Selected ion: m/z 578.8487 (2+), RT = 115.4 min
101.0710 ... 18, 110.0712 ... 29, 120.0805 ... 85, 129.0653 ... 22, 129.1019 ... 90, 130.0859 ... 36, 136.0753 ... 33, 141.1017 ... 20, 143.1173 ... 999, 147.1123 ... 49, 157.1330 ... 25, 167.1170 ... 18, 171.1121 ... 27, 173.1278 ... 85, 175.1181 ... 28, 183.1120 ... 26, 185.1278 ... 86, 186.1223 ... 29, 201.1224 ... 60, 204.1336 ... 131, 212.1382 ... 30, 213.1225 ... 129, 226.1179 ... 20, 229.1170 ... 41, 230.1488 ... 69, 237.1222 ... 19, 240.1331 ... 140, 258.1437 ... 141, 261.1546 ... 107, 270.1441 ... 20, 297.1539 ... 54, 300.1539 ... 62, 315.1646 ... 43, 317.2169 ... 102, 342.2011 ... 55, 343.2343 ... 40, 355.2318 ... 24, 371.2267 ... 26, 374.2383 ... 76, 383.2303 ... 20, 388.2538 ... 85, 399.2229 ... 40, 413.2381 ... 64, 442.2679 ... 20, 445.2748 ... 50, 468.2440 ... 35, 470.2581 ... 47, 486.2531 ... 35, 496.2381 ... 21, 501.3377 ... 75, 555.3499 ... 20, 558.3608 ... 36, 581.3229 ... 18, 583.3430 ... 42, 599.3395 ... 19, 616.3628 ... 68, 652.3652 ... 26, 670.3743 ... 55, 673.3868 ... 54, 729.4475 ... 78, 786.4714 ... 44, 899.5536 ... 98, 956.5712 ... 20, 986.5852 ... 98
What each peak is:
147.1123: y1
204.1336: y2
317.2169: y3
388.2538: y4
501.3377: y5
616.3628: y6
729.4475: y7
899.5536: y9
986.5852: y10
171.1121: b1
258.1437: b2
315.1646: b3
129.1019: y1-H2O
130.0859: y1-NH3
186.1223: y2-H2O
371.2267: y4-NH3
599.3395: y6-NH3
240.1331: b2-H2O
297.1539: b3-H2O
143.1173: a1
230.1488: a2
157.1330: int(LA-CO)
185.1278: int(LA)
201.1224: int(LD-CO)
229.1170: int(LD)
300.1539: int(DLA)
342.2011: int(LLD)
355.2318: int(LALG)
399.2229: int(GLLD)
413.2381: int(LDLA)
Peptide: [+57.0215]-LSGLLDLALGK (prob. 90%)
Modifications: carbamidomethylation on the N-terminus | Molecular formula: C52H93N13O16 | Theoretical neutral mass: 1155.6863 Da | Intensity explained: 68% | Bond coverage: 10 of 10

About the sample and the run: Organisms in this study: Mycobacterium tuberculosis and Homo sapiens. Sample conditions: extract: FASP tryptic digest. The proteins underwent trypsin digestion. Acquisition: HCD on Q Exactive.